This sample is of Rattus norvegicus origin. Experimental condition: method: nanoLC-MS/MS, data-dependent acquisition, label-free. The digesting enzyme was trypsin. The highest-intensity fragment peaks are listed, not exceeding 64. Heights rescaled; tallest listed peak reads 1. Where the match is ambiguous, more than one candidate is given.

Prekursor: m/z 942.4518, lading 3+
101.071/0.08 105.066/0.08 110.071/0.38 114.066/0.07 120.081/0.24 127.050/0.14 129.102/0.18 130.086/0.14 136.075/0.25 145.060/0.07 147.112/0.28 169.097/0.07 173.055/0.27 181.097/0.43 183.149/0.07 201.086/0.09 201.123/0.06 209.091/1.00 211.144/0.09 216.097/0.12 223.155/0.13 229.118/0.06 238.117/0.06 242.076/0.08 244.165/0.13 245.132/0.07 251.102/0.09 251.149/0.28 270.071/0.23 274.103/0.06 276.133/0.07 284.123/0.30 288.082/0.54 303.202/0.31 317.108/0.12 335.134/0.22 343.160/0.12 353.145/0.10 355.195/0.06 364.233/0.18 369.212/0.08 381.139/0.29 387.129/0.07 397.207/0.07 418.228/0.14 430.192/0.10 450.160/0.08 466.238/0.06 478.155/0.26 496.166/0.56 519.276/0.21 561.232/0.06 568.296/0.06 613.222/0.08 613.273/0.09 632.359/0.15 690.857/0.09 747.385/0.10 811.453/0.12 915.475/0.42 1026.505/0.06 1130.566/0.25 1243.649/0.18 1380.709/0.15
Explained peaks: y1+ +K (147.112); y3+ +GV (303.202); y4+ +D (418.228); y5+ +T (519.276); y6+ +I (632.359); y7+ +D (747.385); y9+ +PA (915.475); y11+ +SQ (1130.566); y12+ +L (1243.649); y13+ +H (1380.709); y13++ (690.857); b2+ +[-17.0265]-QP (209.091); b4+ +GD (381.139); b5+ +D (496.166); y1-H2O+ (129.102); y1-NH3+ (130.086); y10-NH3+ (1026.505); b5-H2O+ (478.155); a2+ (181.097); a3+ (238.117); a4+ (353.145); int GD-CO (145.060); int PA (169.097); int GD (173.055); int LS (201.123); int SQ (216.097); int LH-CO (223.155); int DL (229.118); int LM (245.132); int YS (251.102); int LH (251.149); int TDG (274.103); int PAD (284.123); int GDD (288.082); int SND (317.108); int NDL (343.160); int LLH (364.233); int PADI (397.207); int SNDL (430.192); int HLSQ (466.238); immonium Q (101.071); immonium H (110.071); immonium Y (136.075)
Best hit: [-17.0265]-QPGDDYSNDLMLLHLSQPADITDGVK 99%
Monoisotopic mass: 2824.3225 Da
Precursor error: +3.9 ppm
Matched intensity: 80%
Precursor neutral mass: 2824.334 Da